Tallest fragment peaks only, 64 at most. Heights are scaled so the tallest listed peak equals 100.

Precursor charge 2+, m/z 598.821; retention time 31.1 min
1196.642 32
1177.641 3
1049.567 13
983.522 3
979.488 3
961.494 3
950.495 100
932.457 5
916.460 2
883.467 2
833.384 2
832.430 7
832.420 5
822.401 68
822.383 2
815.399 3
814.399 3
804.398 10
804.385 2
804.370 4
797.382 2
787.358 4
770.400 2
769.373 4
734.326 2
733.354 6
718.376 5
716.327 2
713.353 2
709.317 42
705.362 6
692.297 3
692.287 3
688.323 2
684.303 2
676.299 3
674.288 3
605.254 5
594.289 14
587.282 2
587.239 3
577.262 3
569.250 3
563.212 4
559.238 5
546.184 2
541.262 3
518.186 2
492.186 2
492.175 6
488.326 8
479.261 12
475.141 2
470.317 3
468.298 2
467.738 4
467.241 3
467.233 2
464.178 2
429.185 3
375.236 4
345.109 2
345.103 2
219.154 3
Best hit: FVKIDDNFAK
Match confidence: 99%
Close rivals: none close
Calculated mass: 1195.6237 Da
Precursor neutral mass: 1195.627 Da
Order taken from the database: A9-K10
Marked peaks:
internal DDN: 345.103
b3: 375.236
y8-NH3++: 467.241
b4-H2O: 470.317
y4: 479.261
b4: 488.326
internal DDNF: 492.175
y5-NH3: 577.262
y5: 594.289
y6-NH3: 692.287
y6: 709.317
b6: 718.376
y7-H2O: 804.385
b7-NH3: 815.399
y7: 822.401
b7: 832.420
y8: 950.495
b8: 979.488
y9: 1049.567

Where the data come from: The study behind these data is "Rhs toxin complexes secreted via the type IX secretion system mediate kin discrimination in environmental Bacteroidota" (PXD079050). Species sampled: Chryseobacterium nematophagum. Experimental condition: material: culture supernatant (secreted proteins); time: overnight culture; extract: TCA precipitation. Digestion of the proteins employed trypsin. Mass spectrometer used: timsTOF HT.